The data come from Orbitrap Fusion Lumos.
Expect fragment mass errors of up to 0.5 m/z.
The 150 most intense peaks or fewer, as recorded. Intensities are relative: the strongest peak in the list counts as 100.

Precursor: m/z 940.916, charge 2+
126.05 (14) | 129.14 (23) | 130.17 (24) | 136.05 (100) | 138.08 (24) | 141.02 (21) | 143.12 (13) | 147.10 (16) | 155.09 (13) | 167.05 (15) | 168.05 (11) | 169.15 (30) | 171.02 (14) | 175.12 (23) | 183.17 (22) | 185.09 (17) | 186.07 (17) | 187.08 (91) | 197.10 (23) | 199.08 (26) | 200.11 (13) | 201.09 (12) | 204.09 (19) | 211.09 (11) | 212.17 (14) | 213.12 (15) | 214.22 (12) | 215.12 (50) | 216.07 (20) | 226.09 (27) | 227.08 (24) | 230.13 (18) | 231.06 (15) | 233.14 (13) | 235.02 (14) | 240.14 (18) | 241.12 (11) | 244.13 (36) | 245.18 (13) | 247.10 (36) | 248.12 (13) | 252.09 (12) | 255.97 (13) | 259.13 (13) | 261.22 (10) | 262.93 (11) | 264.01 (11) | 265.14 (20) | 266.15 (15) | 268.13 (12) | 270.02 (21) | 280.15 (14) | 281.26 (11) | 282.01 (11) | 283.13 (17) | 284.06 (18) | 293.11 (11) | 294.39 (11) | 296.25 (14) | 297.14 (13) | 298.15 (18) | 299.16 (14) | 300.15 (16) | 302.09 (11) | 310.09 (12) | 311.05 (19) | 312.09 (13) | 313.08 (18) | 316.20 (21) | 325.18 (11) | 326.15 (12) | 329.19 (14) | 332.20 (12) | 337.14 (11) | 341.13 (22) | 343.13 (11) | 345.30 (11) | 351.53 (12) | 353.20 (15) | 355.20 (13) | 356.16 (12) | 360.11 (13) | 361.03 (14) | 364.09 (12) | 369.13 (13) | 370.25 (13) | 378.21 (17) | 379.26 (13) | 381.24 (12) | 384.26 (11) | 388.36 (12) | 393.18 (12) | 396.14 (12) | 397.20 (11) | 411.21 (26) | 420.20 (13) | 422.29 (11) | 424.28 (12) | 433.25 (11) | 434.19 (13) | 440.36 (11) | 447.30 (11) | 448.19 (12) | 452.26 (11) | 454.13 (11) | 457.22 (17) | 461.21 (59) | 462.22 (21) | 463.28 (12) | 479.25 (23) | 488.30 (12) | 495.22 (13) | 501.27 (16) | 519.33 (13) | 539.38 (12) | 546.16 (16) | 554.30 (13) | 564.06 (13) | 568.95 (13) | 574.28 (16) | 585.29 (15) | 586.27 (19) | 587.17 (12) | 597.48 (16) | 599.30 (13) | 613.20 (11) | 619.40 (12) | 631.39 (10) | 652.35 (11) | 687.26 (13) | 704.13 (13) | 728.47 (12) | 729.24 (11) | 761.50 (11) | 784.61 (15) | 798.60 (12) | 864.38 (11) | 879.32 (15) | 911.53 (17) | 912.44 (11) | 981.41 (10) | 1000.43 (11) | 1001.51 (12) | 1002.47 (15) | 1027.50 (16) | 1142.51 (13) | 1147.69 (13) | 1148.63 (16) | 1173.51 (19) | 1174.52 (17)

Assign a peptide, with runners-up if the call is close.
DVYTIFDAEVESTS[Phospho]PK, good, 95%

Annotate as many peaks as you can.
147.10 (y1 +K); 244.13 (y2 +P); 411.21 (y3 +S[Phospho]); 599.30 (y5 +ST); 1027.50 (y9); 1142.51 (y10 +D); 215.12 (b2 +DV); 378.21 (b3 +Y); 479.25 (b4 +T); 501.27 (y5-H3PO4); 197.10 (b2-H2O); 360.11 (b3-H2O); 461.21 (b4-H2O); 574.28 (b5-H2O); 187.08 (a2); 136.05 (Y immonium); 462.22 (b4-H2O 13C)

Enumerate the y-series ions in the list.
y1, y2, y3, y5, y9 and y10.

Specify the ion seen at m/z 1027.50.
Peak at m/z 1027.50, assigned y9: the last 9 residues (AEVESTSPK), charge 1+.

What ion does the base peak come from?
Peak m/z 136.05 -> Y immonium: the immonium ion of tyrosine.

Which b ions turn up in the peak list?
b2, b3 and b4.